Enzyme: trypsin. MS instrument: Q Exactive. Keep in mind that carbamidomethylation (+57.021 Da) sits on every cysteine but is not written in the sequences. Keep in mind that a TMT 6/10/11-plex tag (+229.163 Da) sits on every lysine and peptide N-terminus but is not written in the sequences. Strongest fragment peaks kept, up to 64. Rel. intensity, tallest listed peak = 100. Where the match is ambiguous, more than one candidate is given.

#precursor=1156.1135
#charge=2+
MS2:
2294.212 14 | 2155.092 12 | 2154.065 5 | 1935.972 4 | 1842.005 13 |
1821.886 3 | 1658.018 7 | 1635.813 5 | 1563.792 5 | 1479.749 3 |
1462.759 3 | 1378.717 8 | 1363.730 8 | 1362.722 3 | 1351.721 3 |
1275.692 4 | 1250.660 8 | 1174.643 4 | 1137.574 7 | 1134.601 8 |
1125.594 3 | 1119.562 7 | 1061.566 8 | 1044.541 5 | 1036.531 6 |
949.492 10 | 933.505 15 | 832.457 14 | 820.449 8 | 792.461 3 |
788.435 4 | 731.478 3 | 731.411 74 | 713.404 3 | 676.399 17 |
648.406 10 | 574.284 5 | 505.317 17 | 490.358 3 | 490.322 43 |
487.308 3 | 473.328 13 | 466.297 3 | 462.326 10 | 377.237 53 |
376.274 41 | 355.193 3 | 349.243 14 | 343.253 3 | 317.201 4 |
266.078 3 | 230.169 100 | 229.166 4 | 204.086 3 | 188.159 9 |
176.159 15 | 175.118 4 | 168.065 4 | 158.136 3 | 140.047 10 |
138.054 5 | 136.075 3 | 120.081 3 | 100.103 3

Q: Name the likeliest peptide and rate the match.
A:
- FLWGSESTLQTTPEEK - 0.99

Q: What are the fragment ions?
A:
  230.169 intact tag
  731.411 y4
  377.237 b1
  490.322 b2
  376.274 y1
  505.317 y2
  676.399 b3
  933.505 y6
  832.457 y5
  349.243 a1
  949.492 b6
  462.326 a2
  648.406 a3
  1061.566 y7
  1250.660 b9
  1378.717 b10
  820.449 b5
  1137.574 b8
  1119.562 b8-18
  1036.531 b7
  1044.541 y7-17
  1635.813 y13
  1563.792 b12-17
  1174.643 y8
  1275.692 y9
  1479.749 b11
  1821.886 y14
  120.081 immonium F
  792.461 a5
  713.404 y4-18
  1362.722 y10
  487.308 y2-18

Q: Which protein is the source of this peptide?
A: Nardilysin (NEMVEDRAFT_v1g194611, A7SXQ6), residues 161 to 176.

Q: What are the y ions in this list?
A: y1, y2, y4, y5, y6, y7, y8, y9, y10, y13 and y14.

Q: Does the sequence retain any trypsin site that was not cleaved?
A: Zero.